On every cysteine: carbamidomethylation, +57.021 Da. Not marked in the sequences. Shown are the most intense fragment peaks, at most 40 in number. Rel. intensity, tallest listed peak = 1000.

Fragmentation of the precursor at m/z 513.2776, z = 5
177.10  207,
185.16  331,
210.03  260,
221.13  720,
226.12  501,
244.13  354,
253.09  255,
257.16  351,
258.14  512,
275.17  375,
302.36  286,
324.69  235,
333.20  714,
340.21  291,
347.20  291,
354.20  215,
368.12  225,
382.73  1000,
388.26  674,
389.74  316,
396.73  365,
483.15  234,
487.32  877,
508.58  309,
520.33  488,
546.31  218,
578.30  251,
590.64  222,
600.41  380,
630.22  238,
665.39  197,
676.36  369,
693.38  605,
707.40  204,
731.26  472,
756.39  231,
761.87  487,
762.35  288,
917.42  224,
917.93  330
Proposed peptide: EKEKSSLTNAEFEEIVQIVLQK (prob. 60%)
Marked peaks: 487.32 y4 | 388.26 y3 | 258.14 b2 | 600.41 y5 | 275.17 y2 | 257.16 y2-H2O

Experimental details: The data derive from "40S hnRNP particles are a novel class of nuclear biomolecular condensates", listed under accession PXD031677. The sample was taken from Homo sapiens. For digestion, trypsin was used.